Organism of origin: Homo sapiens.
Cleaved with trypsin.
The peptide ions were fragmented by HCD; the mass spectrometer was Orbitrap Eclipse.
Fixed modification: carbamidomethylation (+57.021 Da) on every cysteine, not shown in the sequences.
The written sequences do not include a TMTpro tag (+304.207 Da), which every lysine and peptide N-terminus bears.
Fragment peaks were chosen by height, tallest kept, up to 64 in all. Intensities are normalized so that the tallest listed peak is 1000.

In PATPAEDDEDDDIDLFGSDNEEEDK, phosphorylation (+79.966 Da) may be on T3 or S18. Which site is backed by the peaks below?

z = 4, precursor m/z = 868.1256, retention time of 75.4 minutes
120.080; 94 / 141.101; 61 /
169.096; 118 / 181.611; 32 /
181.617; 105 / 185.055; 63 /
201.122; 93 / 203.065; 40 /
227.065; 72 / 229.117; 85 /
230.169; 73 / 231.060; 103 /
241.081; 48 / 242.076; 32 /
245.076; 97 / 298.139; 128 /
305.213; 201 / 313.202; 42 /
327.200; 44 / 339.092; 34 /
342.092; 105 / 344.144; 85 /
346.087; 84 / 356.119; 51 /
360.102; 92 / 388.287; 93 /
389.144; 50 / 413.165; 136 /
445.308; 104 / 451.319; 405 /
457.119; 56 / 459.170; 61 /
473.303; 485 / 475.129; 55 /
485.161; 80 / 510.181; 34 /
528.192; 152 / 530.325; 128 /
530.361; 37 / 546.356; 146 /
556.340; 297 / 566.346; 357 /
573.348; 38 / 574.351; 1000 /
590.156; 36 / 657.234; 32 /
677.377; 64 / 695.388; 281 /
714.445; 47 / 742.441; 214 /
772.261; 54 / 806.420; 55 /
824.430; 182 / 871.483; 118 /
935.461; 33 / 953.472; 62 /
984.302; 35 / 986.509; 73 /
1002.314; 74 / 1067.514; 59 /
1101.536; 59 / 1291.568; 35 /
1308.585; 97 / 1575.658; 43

Ion(s) b3+ at 574.351, b5+ at 742.441 and b6+ at 871.483: match for S18, no match for T3. The modified residue is S18: PATPAEDDEDDDIDLFGS(ph)DNEEEDK.

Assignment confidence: 99%
Peak identities:
574.351 → b3+
473.303 → b2+
451.319 → y1+
566.346 → y2+
556.340 → b3-H2O+
695.388 → y3+
742.441 → b5+
305.213 → cleaved tag
824.430 → y4+
528.192 → internal PAEDD
546.356 → a3+
413.165 → internal PAED
298.139 → internal PAE
169.096 → internal PA
871.483 → b6+
342.092 → internal EDD-H2O
445.308 → a2+
231.060 → internal DD
245.076 → internal ED
1308.585 → y9-H3PO4+
120.080 → imm F
201.122 → internal DI-CO
360.102 → internal EDD
229.117 → internal DI
344.144 → internal DDI
346.087 → internal DDD
986.509 → b7+
227.065 → internal ED-H2O
677.377 → y3-H2O+
953.472 → y5+
459.170 → internal DDDI
141.101 → internal PA-CO
1101.536 → b8+
1067.514 → y6+
475.129 → internal DDED
806.420 → y4-H2O+
714.445 → a5+
1575.658 → b12+
203.065 → internal DD-CO
935.461 → y5-H2O+
657.234 → internal PAEDDE